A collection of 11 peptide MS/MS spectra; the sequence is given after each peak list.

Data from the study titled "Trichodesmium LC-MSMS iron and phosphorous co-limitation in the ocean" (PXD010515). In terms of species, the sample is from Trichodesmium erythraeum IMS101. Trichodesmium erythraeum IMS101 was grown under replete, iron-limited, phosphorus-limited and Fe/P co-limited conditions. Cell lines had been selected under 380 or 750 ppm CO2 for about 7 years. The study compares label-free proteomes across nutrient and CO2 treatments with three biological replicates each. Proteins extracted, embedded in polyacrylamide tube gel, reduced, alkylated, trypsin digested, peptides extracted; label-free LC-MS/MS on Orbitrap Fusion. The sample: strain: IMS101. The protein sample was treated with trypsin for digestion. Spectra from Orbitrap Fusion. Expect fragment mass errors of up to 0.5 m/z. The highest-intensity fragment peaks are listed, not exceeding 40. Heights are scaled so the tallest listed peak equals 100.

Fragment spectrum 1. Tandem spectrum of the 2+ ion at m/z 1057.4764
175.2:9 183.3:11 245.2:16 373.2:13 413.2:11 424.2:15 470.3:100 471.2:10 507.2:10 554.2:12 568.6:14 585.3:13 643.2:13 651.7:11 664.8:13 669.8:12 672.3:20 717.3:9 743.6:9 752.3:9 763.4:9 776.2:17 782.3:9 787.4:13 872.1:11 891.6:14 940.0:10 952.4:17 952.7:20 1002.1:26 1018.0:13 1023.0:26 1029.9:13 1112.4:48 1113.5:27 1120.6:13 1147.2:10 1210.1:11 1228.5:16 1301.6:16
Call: LMANNLDDDPNNDSDPVVR
Reliability: 0.90
Alternative assignments: none in contention
Modified residues: none
Precursor neutral mass: 2112.938 Da
Fragment matches: 175.2 = y1, 245.2 = b2, 373.2 = y3, 413.2 = b4-NH3, 470.3 = y4, 471.2 = y4 iso1, 585.3 = y5, 672.3 = y6, 787.4 = y7, 1112.4 = y10, 1113.5 = y10 iso1

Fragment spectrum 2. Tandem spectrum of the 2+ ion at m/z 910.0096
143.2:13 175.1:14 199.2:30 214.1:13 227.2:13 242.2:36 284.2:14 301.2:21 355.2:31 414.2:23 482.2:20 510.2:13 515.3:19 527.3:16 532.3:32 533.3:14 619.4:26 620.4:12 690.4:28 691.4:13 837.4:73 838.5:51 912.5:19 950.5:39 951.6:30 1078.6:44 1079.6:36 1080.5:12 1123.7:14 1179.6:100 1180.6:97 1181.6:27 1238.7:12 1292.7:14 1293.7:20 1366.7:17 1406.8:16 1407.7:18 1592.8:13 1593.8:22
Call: LIGENITQIFASPFLR
Reliability: 0.99
Alternative assignments: none in contention
Modified residues: none
Precursor neutral mass: 1818.005 Da
Fragment matches: 175.1 = y1, 199.2 = a2, 227.2 = b2, 284.2 = b3, 510.2 = b5-NH3, 515.3 = y4-NH3, 527.3 = b5, 532.3 = y4, 533.3 = y4 iso1, 619.4 = y5, 620.4 = y5 iso1, 690.4 = y6, 691.4 = y6 iso1, 837.4 = y7, 838.5 = y7 iso1, 950.5 = y8, 951.6 = y8 iso1, 1078.6 = y9, 1079.6 = y9 iso1, 1179.6 = y10, 1292.7 = y11, 1366.7 = b13-H2O, 1406.8 = y12, 1592.8 = y14

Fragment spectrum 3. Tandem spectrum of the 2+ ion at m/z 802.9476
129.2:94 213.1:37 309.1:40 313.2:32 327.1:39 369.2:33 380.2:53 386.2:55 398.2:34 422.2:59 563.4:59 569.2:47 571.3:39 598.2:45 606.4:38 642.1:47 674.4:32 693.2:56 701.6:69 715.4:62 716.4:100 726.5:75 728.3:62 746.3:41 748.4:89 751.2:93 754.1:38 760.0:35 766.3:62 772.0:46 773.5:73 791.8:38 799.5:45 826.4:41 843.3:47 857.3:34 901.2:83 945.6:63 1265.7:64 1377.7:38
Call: KVLGESASQVAISSTK
Reliability: 0.90
Alternative assignments: none in contention
Modified residues: none
Precursor neutral mass: 1603.881 Da
Fragment matches: 129.2 = y1-H2O, 313.2 = a3, 398.2 = b4, 422.2 = y4, 606.4 = y6, 1377.7 = y14

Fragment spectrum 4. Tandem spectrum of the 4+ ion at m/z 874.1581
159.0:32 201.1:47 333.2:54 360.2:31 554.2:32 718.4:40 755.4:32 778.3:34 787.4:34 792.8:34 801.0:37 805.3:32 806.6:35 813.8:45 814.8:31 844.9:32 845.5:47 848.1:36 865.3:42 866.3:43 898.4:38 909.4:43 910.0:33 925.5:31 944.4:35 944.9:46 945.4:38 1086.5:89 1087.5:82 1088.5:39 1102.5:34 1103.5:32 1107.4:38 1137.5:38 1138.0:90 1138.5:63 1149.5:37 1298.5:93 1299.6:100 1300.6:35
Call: DLM[+15.9949]TTEASNQIASDLASSSEKPDPDEIGELWK
Reliability: 0.90
Alternative assignments: none in contention
Modified residues: oxidation on M3
Precursor neutral mass: 3492.603 Da
Fragment matches: 159.0 = imm. W, 201.1 = a2, 333.2 = y2, 778.3 = b7, 865.3 = b8, 909.4 = y16++, 944.9 = y17++, 1086.5 = y9, 1102.5 = y20++, 1107.4 = b10, 1137.5 = y21++, 1298.5 = y11

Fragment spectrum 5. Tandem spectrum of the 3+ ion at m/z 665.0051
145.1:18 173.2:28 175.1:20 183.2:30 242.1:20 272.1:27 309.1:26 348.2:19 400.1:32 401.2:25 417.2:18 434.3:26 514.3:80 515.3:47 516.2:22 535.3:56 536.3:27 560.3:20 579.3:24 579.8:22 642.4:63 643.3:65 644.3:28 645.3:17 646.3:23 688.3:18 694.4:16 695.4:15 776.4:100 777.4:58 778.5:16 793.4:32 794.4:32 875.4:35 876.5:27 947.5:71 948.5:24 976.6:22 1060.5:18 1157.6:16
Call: TALQMGDTGAATVLQTSATR
Reliability: 0.90
Alternative assignments: none in contention
Modified residues: none
Precursor neutral mass: 1991.993 Da
Fragment matches: 145.1 = a2, 173.2 = b2, 175.1 = y1, 417.2 = y4-NH3, 434.3 = y4, 535.3 = y5, 536.3 = y5 iso1, 579.3 = y12-H2O++, 646.3 = y6-NH3, 776.4 = y7, 777.4 = y7 iso1, 875.4 = b9 or y8, 976.6 = y9, 1157.6 = y12-H2O

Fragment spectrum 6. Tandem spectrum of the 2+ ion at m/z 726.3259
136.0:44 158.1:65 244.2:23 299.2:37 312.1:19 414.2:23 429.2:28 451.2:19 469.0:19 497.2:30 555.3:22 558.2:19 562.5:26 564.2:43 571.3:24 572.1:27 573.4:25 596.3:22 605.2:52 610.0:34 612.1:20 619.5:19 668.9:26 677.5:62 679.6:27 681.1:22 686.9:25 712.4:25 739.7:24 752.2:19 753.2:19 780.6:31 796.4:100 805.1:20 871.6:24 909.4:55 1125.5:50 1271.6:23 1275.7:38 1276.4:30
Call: YYSEIAESGYNR
Reliability: 0.90
Alternative assignments: none in contention
Modified residues: none
Precursor neutral mass: 1450.637 Da
Fragment matches: 158.1 = y1-NH3, 299.2 = a2, 414.2 = b3, 596.3 = y5, 796.4 = y7, 909.4 = y8, 1125.5 = y10, 1271.6 = y11-NH3

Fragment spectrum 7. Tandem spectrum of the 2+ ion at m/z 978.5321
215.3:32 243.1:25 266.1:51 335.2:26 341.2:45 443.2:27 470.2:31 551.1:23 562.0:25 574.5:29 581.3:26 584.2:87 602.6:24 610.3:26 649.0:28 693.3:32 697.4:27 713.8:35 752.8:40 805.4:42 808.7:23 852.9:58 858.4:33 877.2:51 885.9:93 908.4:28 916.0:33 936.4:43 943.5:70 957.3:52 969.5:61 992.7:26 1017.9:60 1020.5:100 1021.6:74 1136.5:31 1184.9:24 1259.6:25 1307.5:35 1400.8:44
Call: EILEAHKDPLIIGGEGHK
Reliability: 0.90
Alternative assignments: none in contention
Modified residues: none
Precursor neutral mass: 1955.050 Da
Fragment matches: 243.1 = b2, 266.1 = y2-H2O, 341.2 = y3, 470.2 = y4, 584.2 = y6, 693.3 = b6, 697.4 = y7, 808.7 = b15++, 908.4 = a8, 936.4 = b8, 969.5 = prec-H2O++, 1020.5 = y10, 1021.6 = y10 iso1, 1259.6 = b11, 1400.8 = y13

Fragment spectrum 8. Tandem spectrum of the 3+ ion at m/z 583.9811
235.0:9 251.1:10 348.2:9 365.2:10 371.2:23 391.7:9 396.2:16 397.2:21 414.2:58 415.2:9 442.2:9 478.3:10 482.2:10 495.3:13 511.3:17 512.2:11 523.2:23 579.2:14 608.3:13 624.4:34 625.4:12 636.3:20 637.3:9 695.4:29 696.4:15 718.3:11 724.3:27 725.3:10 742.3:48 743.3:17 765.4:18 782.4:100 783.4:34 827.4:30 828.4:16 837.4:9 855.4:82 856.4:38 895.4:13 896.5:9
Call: FEHPSSGLISALNHLK
Reliability: 0.99
Alternative assignments: none in contention
Modified residues: none
Precursor neutral mass: 1748.921 Da
Fragment matches: 348.2 = y6++, 391.7 = y7++, 396.2 = b3-H2O, 397.2 = y3, 414.2 = b3, 415.2 = b3 iso1, 511.3 = y4, 624.4 = y5, 625.4 = y5 iso1, 695.4 = y6, 696.4 = y6 iso1, 724.3 = b7-H2O, 725.3 = b7-H2O iso1, 742.3 = b7, 743.3 = b7 iso1, 765.4 = y7-NH3, 782.4 = y7, 783.4 = y7 iso1, 837.4 = b8-H2O, 855.4 = b8, 856.4 = b8 iso1, 895.4 = y8, 896.5 = y8 iso1

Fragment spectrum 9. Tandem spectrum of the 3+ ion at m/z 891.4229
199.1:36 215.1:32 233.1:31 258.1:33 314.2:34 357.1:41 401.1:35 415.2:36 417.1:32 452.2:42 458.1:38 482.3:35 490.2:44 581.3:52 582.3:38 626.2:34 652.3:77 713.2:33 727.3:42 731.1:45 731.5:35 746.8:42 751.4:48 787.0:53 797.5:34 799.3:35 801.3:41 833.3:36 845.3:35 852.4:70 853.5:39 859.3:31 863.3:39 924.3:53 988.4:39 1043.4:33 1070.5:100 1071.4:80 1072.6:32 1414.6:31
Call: TMQEVAAIANQTSEQSMTVAESFAK
Reliability: 0.90
Alternative assignments: none in contention
Modified residues: none
Precursor neutral mass: 2671.247 Da
Fragment matches: 233.1 = b2, 452.2 = y4, 490.2 = b4, 581.3 = y5, 652.3 = y6, 751.4 = y7, 845.3 = b16++, 852.4 = y8, 853.5 = y8 iso1, 1070.5 = y10, 1071.4 = y10 iso1, 1414.6 = y13

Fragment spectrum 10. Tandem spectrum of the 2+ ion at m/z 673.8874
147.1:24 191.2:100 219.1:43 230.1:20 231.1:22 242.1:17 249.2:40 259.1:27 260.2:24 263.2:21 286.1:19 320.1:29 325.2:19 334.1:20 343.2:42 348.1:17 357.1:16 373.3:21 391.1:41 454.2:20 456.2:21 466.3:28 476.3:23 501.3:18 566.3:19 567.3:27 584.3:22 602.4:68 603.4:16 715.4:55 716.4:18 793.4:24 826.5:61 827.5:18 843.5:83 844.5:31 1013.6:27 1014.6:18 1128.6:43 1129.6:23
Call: AFDGIQITQLLK
Reliability: 0.99
Alternative assignments: none in contention
Modified residues: none
Precursor neutral mass: 1345.760 Da
Fragment matches: 147.1 = y1, 191.2 = a2, 219.1 = b2, 242.1 = y2-H2O, 260.2 = y2, 334.1 = b3, 373.3 = y3, 391.1 = b4, 476.3 = a5, 501.3 = y4, 584.3 = y5-H2O, 602.4 = y5, 603.4 = y5 iso1, 715.4 = y6, 716.4 = y6 iso1, 826.5 = y7-NH3, 827.5 = y7-NH3 iso1, 843.5 = y7, 844.5 = y7 iso1, 1013.6 = y9, 1014.6 = y9 iso1, 1128.6 = y10, 1129.6 = y10 iso1

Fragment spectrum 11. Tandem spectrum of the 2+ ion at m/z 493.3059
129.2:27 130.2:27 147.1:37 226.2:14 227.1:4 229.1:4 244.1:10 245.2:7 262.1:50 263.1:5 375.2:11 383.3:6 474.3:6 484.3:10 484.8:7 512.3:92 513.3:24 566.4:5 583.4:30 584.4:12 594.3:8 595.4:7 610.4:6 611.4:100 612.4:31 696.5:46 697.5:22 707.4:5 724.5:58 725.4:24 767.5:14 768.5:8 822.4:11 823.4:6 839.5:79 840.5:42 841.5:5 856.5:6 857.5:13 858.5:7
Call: RLLEVLDK
Reliability: 0.99
Alternative assignments: none in contention
Modified residues: none
Precursor neutral mass: 984.597 Da
Fragment matches: 129.2 = a1 or y1-H2O, 147.1 = y1, 244.1 = y2-H2O, 262.1 = y2, 375.2 = y3, 383.3 = b3, 474.3 = y4, 512.3 = b4, 513.3 = b4 iso1, 583.4 = a5, 594.3 = b5-NH3, 611.4 = b5, 612.4 = b5 iso1, 707.4 = b6-NH3, 724.5 = b6, 725.4 = b6 iso1, 822.4 = b7-NH3, 823.4 = b7-NH3 iso1, 839.5 = b7, 840.5 = b7 iso1